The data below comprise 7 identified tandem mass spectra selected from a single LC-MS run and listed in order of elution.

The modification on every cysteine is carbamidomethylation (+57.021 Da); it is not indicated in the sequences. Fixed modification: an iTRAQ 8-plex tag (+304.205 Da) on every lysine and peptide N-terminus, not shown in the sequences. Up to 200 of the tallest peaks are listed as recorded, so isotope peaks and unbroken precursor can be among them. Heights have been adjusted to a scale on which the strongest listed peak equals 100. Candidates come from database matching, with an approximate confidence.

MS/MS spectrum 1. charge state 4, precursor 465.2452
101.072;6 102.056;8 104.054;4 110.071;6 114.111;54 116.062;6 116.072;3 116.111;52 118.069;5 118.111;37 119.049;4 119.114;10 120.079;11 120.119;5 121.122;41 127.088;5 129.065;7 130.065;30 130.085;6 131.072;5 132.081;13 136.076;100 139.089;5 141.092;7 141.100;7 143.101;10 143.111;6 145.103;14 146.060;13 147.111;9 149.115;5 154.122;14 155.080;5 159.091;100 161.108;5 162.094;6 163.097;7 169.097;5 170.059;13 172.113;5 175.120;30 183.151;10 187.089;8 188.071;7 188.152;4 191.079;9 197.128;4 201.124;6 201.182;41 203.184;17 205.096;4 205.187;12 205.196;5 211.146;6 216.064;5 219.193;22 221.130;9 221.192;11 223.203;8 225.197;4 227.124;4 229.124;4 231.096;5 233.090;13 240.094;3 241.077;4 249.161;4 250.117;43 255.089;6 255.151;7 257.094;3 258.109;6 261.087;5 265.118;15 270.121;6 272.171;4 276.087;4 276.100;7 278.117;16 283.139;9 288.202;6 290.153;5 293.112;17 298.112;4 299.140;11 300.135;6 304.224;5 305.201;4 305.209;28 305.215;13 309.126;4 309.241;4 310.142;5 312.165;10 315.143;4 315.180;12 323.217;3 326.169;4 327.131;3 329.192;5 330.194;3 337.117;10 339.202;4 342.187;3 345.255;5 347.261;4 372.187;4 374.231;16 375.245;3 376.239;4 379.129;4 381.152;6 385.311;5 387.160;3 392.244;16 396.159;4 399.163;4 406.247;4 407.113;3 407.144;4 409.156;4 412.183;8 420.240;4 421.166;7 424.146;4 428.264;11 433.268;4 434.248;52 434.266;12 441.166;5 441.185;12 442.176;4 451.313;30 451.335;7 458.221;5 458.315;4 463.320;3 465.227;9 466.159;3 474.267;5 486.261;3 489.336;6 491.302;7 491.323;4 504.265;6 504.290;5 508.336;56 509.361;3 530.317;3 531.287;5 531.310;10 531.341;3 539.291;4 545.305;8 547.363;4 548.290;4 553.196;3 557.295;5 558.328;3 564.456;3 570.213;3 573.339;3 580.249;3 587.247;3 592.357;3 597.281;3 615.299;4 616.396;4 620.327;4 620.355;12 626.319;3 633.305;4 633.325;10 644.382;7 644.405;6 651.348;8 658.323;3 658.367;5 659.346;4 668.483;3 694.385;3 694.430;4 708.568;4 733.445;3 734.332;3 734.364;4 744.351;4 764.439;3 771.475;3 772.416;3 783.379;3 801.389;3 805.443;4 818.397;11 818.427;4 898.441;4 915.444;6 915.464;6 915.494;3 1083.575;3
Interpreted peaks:
y1	175.12
y5	633.33
y7	818.40
y8	915.44
y8^2+	458.22
b1	434.25
b2	531.31
b3	644.38
y4-H2O	486.26
y5-H2O	615.30
y6-NH3	744.35
y6-H2O^2+	372.19
a3	616.40
imm. Q	101.07
imm. E	102.06
imm. M	104.05
intact tag	305.21
reporter	114.11
reporter	116.11
reporter	118.11
reporter	119.11
reporter	120.12
reporter	121.12
Candidates:
#1 EPIMPAPGQEETVR - 90%
Modifications: only the fixed ones | Theoretical neutral mass: 1856.9609 Da | Precursor error: -4.9 ppm | Cleavages seen: 7 of 13 | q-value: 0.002 | Measured neutral mass: 1856.952 Da

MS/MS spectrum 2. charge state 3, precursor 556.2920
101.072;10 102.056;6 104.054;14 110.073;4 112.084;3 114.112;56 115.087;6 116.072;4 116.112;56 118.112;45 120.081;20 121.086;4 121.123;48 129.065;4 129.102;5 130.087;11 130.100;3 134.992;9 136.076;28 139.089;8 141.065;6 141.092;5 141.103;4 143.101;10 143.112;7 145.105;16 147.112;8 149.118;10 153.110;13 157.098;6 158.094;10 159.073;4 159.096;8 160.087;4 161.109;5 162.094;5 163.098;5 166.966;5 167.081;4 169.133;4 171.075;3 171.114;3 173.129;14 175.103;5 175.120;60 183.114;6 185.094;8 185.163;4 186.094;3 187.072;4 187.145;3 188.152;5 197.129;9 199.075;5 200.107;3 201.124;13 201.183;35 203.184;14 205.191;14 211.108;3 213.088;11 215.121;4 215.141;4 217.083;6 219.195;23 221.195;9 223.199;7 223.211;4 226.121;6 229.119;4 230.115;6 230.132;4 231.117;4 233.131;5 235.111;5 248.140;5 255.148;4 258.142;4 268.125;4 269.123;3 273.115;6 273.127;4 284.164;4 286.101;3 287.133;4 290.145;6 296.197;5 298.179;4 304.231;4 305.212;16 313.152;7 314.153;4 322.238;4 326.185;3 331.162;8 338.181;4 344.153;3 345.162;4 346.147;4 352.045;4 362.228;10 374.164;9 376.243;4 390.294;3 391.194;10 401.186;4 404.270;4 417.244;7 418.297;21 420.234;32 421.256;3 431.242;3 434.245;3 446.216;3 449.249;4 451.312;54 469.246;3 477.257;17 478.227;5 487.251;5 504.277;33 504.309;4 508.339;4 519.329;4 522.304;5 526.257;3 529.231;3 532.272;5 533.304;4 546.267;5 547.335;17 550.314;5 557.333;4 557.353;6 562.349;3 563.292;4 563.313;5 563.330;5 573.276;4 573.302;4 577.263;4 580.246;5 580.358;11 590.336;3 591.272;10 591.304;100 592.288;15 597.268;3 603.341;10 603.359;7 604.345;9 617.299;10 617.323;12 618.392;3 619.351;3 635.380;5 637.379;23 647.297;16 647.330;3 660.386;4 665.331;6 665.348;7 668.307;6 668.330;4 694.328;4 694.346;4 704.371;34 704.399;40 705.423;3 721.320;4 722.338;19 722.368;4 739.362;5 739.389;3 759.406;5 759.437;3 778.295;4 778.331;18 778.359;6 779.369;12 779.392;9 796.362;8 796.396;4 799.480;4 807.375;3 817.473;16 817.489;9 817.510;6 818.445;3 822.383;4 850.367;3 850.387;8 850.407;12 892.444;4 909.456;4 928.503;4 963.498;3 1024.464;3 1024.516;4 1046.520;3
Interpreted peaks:
y1	175.12
y2	290.15
y3	391.19
y4	504.28
y5	603.34
y6	704.40
y7	817.47
b1	420.23
b2	477.26
b3	591.30
b4	722.34
b5	850.41
b6	963.50
y1-NH3	158.09
y2-NH3	273.12
y3-NH3	374.16
y4-NH3	487.25
y7-H2O	799.48
y8-NH3	928.50
b3-H2O	573.30
b7-H2O	1046.52
a3	563.31
a4	694.35
imm. Q	101.07
imm. M	104.05
intact tag	305.21
reporter	114.11
reporter	116.11
reporter	118.11
reporter	121.12
Candidates:
#1 DGNMQLTVLTDR - 99%
Modifications: only the fixed ones | Theoretical neutral mass: 1665.8663 Da | Precursor error: -7.3 ppm | Cleavages seen: 11 of 11 | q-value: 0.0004 | Measured neutral mass: 1665.854 Da

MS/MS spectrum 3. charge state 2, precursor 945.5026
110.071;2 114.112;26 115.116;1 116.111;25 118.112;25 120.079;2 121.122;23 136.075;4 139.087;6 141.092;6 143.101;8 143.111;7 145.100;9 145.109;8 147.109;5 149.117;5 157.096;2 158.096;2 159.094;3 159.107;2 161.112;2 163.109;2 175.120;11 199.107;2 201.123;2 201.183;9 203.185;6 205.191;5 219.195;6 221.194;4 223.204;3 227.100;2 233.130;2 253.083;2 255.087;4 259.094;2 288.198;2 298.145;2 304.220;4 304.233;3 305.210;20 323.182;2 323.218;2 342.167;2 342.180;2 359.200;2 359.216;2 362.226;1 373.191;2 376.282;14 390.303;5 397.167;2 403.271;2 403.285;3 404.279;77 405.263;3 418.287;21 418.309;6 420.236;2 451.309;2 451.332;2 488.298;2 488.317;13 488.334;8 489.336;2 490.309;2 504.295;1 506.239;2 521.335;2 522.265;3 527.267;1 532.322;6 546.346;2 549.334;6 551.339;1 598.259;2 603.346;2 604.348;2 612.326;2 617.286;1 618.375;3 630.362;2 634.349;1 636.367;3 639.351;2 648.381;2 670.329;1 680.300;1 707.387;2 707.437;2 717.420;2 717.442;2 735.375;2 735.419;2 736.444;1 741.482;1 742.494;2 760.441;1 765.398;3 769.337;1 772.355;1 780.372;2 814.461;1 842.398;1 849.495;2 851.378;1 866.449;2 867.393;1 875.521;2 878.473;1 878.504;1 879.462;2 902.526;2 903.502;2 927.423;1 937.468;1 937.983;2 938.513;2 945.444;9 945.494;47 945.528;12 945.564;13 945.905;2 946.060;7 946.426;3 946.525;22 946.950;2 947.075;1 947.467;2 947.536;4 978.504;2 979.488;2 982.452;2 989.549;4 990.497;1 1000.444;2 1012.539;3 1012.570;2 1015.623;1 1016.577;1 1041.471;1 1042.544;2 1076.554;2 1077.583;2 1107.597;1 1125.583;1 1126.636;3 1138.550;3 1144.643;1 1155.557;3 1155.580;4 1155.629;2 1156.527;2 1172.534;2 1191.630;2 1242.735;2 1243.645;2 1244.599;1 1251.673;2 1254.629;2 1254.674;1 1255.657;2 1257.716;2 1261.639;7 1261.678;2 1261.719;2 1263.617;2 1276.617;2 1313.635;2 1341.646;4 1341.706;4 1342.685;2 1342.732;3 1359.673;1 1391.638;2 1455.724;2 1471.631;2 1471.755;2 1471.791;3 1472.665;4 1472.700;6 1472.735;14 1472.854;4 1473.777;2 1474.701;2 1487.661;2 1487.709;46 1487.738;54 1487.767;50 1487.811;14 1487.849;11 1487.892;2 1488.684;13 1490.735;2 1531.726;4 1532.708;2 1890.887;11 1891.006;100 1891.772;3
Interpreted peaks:
y1	175.12
y3	359.20
y4	522.27
y7	765.40
y8	878.47
y10	1155.58
y11	1254.67
y12	1341.71
y13	1472.74
b2	549.33
b3	636.37
b5	849.50
b6	1012.54
y3-NH3	342.18
y10-NH3	1138.55
y13-NH3	1455.72
b4-H2O	717.42
b9-H2O	1251.67
a1	390.30
a2	521.34
imm. Y	136.08
reporter	114.11
reporter	115.12
reporter	116.11
reporter	118.11
reporter	121.12
Candidates:
#1 LMSVNYLGSVYPSR - 90%
Modifications: only the fixed ones | Theoretical neutral mass: 1889.0024 Da | Precursor error: -6.2 ppm | Cleavages seen: 10 of 13 | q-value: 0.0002 | Measured neutral mass: 1888.991 Da

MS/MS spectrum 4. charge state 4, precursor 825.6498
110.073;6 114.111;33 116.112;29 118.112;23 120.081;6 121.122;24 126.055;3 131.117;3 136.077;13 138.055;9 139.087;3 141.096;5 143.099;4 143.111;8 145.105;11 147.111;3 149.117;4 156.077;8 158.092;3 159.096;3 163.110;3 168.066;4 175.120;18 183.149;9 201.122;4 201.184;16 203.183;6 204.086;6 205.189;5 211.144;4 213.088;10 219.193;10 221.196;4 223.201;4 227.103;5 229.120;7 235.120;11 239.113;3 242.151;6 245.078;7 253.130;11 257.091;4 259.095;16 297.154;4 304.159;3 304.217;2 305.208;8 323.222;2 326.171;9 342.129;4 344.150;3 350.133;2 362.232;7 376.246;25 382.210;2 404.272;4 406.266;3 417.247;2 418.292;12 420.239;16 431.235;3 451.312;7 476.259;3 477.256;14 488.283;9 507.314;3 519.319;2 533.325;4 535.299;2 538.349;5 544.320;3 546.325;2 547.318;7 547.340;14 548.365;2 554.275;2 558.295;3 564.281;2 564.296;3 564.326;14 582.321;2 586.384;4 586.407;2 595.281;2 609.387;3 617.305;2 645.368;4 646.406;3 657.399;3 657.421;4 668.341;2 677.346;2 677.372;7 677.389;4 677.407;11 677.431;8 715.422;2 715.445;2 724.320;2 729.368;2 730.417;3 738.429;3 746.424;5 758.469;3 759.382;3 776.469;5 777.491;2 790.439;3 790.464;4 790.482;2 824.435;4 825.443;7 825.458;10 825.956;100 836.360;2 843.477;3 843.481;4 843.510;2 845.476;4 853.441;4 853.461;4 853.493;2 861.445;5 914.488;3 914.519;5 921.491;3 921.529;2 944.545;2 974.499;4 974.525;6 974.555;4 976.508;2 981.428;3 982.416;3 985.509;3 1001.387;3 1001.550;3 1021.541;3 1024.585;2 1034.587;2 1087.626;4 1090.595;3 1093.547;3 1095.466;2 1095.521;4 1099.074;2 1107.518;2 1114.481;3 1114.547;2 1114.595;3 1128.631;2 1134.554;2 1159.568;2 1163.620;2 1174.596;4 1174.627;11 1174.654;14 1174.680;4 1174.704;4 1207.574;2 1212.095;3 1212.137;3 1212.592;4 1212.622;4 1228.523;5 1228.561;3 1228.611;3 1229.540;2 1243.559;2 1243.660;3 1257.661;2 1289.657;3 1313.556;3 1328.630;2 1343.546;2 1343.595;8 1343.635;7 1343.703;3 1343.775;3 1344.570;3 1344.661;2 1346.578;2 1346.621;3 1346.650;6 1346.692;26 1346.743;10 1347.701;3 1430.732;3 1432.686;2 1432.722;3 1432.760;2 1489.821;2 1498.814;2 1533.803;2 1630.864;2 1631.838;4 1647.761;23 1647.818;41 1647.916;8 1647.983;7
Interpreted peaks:
y1	451.31
y2	538.35
y3	609.39
y4	738.43
y5	853.46
b1	376.25
b3	586.38
b4	657.42
b5	758.47
b7	944.55
b9	1174.60
y21-NH3^2+	1313.56
reporter	114.11
reporter	116.11
reporter	118.11
reporter	121.12
Candidates:
#1 APLATGEDDDDEVPDLVENFDEASK - 90%
Modifications: only the fixed ones | Theoretical neutral mass: 3298.5826 Da | Precursor error: -3.8 ppm | Cleavages seen: 11 of 24 | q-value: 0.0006 | Measured neutral mass: 3298.570 Da

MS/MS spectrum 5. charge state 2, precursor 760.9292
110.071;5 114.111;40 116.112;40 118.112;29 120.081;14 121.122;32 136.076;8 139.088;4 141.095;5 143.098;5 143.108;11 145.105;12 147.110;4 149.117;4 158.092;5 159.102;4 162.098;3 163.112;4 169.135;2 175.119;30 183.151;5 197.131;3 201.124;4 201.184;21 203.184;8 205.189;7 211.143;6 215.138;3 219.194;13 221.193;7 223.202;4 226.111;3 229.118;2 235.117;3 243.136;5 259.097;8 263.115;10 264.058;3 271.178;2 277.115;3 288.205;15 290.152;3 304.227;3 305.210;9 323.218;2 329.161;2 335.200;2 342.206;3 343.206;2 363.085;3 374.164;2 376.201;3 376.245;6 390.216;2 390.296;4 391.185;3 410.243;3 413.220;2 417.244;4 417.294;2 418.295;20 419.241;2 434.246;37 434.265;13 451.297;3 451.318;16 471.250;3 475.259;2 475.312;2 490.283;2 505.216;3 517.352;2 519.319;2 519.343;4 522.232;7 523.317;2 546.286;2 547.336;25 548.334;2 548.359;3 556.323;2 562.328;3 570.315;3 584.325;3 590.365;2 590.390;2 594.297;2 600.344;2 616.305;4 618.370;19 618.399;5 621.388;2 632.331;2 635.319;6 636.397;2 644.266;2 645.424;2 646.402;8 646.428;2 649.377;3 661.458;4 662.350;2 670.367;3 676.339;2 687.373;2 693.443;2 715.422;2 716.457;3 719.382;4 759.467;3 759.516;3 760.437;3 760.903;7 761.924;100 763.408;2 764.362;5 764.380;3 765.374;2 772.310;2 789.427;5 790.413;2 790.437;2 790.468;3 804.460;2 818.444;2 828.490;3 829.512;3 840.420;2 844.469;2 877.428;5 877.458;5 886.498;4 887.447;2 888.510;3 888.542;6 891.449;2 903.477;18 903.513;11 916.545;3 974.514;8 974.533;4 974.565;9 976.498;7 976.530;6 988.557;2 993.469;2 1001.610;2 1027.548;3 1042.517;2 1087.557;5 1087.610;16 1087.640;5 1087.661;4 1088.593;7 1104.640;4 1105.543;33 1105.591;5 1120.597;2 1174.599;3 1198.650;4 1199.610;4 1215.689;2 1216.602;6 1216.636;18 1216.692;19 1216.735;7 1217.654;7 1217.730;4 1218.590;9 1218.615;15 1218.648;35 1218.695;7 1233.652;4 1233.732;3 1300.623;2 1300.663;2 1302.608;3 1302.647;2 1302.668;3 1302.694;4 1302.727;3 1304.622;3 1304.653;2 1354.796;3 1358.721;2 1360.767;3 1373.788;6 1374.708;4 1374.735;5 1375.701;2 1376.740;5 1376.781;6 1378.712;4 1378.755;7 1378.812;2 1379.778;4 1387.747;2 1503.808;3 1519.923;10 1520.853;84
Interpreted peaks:
y1	175.12
y2	288.21
y3	417.24
y4	546.29
y7	903.48
y8	974.53
y9	1087.61
b1	434.25
b2	547.34
b3	618.37
b4	715.42
b7	1104.64
b8	1233.65
y1-NH3	158.09
y2-NH3	271.18
y5-NH3	676.34
y6-NH3	789.43
a2	519.34
a3	590.39
precursor	1520.85
intact tag	305.21
reporter	114.11
reporter	116.11
reporter	118.11
reporter	121.12
b2 isotope	548.33
y6-NH3 isotope	790.44
Candidates:
#1 ELAPLFEELR - 99%
Modifications: only the fixed ones | Theoretical neutral mass: 1519.8553 Da | Precursor error: -7.5 ppm | Cleavages seen: 8 of 9 | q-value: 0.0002 | Measured neutral mass: 1519.844 Da

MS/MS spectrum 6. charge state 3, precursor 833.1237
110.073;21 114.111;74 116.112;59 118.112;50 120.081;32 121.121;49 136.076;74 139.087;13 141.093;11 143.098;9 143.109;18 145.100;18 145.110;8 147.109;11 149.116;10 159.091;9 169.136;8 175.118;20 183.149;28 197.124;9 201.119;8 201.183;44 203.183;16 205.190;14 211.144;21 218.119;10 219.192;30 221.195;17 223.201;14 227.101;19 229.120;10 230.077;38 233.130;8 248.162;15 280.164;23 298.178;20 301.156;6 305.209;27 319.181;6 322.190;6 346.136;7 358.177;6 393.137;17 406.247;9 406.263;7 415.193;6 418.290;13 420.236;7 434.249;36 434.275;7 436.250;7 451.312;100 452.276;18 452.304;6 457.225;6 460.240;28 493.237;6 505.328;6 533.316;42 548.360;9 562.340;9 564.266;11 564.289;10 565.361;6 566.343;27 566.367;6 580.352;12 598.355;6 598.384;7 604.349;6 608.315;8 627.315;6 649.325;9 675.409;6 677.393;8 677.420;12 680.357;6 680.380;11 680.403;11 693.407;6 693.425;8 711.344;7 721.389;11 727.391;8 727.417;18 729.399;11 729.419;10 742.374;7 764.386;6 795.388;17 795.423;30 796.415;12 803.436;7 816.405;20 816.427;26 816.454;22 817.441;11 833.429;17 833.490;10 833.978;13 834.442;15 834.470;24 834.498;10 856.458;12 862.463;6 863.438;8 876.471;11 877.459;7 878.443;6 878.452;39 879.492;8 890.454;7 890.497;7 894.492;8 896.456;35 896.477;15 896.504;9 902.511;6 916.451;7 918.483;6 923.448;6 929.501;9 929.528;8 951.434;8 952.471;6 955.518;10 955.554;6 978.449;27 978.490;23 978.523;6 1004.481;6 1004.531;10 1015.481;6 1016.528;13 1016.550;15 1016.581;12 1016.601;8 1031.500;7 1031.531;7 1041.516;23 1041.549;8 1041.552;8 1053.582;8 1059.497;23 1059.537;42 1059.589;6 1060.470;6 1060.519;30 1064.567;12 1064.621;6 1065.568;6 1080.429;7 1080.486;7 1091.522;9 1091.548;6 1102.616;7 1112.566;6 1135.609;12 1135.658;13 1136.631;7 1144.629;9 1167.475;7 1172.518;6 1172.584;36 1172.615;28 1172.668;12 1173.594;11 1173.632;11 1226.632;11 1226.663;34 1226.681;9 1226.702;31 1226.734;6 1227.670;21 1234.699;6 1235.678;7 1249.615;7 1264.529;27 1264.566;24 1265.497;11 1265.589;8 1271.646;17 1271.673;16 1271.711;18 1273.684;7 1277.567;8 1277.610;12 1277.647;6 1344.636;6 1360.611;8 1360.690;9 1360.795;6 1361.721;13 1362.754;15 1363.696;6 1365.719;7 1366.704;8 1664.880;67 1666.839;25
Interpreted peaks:
y1	451.31
y2	566.34
y3	729.40
y4	816.43
y5	929.53
y6	1016.55
y8	1226.70
b1	434.25
b2	533.32
b3	680.40
b4	795.42
b5	896.48
b6	1059.54
b7	1172.62
b8	1271.67
b5-H2O	878.45
b6-H2O	1041.52
a1	406.26
a2	505.33
a6	1031.53
imm. Y	136.08
intact tag	305.21
reporter	114.11
reporter	116.11
reporter	118.11
reporter	121.12
Candidates:
#1 EVFDTYLVPISISYDK - 99%
Modifications: only the fixed ones | Theoretical neutral mass: 2496.3613 Da | Precursor error: -4.8 ppm | Cleavages seen: 14 of 15 | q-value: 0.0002 | Measured neutral mass: 2496.349 Da

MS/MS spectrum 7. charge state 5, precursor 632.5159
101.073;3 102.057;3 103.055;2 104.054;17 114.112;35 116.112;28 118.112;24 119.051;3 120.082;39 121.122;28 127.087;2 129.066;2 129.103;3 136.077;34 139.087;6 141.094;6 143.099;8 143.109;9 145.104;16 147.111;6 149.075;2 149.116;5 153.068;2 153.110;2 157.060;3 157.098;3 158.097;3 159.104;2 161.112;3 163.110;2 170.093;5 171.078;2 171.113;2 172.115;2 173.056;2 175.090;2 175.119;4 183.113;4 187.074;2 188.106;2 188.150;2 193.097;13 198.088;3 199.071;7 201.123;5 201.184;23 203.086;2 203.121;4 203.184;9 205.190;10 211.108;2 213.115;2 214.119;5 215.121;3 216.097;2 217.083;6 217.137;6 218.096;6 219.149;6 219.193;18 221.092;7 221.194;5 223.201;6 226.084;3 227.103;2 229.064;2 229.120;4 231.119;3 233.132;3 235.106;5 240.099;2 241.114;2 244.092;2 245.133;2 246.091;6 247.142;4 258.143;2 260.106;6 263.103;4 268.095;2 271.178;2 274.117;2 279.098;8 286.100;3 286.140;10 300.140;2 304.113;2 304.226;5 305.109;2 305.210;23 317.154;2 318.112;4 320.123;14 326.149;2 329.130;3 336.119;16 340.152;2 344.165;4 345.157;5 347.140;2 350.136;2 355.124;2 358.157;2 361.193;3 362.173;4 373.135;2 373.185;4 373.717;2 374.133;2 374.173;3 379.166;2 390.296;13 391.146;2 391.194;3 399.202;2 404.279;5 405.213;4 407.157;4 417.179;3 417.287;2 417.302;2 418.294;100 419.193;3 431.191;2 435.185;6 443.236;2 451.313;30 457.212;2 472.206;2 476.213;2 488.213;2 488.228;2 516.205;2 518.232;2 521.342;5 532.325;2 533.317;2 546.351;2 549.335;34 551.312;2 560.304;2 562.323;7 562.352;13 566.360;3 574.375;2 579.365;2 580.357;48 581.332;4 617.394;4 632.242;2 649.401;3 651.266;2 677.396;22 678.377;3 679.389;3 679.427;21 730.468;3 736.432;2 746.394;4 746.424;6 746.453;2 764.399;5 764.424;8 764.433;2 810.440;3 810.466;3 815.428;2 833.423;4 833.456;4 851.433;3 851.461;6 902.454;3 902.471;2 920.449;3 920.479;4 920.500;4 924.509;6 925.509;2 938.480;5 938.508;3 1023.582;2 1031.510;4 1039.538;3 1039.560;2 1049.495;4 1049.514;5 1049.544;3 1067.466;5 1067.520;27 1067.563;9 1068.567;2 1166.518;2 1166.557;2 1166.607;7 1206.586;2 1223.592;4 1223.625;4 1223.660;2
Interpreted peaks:
y1	451.31
y2	580.36
y3	679.43
y4	810.47
y5	924.51
y6	1023.58
b1	418.29
b2	549.34
b3	677.40
b4	764.42
b5	851.46
b6	938.48
b7	1067.52
b8	1166.61
b9	1223.63
y2-H2O	562.35
b4-H2O	746.42
b5-H2O	833.46
b6-H2O	920.48
b7-H2O	1049.51
b9-NH3	1206.59
a1	390.30
a2	521.34
a3	649.40
a4	736.43
a7	1039.54
int VG-CO	129.10
int VG	157.10
int LG	171.11
int GD	173.06
int AM-CO	175.09
int GY-CO	193.10
int QS-H2O	198.09
int SE-H2O	199.07
int AM	203.09
int VN	214.12
int QS	216.10
int SE	217.08
int ML-CO	217.14
int NM-CO	218.10
int FV-CO	219.15
int GY	221.09
int DF-CO	235.11
int ML	245.13
int NM	246.09
int FV	247.14
int MQ	260.11
int DF	263.10
int YD	279.10
int SSE-H2O	286.10
int EVG	286.14
int SSE	304.11
int DAM	318.11
int GDF	320.12
int GYD	336.12
int VNM	345.16
int MQS	347.14
int YDA	350.14
int SSSE	391.15
int GYDA	407.16
int MLGD	417.18
int GDFV	419.19
int DAML	431.19
int VGYD	435.19
int DFVN	476.21
imm. M	104.05
imm. Y	136.08
intact tag	305.21
reporter	114.11
reporter	116.11
reporter	118.11
reporter	121.12
y5 isotope	925.51
Candidates:
#1 IMQSSSEVGYDAMLGDFVNMVEK - 99%
Modifications: only the fixed ones | Theoretical neutral mass: 3157.5595 Da | Precursor error: -5.2 ppm | Cleavages seen: 15 of 22 | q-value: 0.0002 | Measured neutral mass: 3157.543 Da

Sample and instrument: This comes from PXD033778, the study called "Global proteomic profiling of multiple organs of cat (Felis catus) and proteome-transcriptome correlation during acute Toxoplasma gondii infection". The analysed material came from Felis catus. The sample: time: 7 days post-infection. Protease for the digest: trypsin. Instrument | TripleTOF 5600.